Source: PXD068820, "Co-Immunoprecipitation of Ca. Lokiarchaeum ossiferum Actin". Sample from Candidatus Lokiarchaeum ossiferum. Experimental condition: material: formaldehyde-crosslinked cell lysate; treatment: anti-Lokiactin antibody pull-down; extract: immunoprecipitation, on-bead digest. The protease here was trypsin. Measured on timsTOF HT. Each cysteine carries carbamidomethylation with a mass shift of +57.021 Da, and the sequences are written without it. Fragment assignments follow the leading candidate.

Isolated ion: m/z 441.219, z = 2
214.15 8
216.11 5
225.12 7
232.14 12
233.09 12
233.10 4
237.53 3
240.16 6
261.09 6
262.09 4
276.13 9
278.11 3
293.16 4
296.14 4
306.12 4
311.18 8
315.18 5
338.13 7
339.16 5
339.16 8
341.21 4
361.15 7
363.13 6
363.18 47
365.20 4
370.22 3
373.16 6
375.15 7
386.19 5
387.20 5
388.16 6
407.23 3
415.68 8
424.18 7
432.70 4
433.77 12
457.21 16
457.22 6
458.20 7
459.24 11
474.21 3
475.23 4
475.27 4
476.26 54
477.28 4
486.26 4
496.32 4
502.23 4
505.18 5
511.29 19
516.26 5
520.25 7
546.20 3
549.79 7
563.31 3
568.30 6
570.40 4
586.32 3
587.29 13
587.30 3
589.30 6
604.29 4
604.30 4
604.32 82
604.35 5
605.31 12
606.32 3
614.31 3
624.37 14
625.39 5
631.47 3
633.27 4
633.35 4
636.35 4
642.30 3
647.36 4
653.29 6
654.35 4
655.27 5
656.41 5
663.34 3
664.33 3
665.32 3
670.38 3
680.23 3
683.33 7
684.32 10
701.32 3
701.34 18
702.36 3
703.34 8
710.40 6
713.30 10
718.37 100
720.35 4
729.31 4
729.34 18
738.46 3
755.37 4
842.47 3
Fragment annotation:
232.14 → y2
261.09 → b2-NH3
278.11 → b2
363.18 → y3
388.16 → b3-H2O
432.70 → prec-NH3^2+
459.24 → y4-NH3
476.26 → y4
502.23 → b4-NH3
587.30 → y5-NH3
604.32 → y5
633.27 → b5-NH3
701.34 → y6-NH3
718.37 → y6
Top candidate: YNQLMGR
Confidence: confident
PTMs: none; Formula: C37H60N12O11S; Calculated mass: 880.4225 Da; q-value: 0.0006; Protein: Chromosome partition protein Smc (NEF87_003522, A0ABY6HUP1); Species: Candidatus Lokiarchaeum; Observed mass: 880.423 Da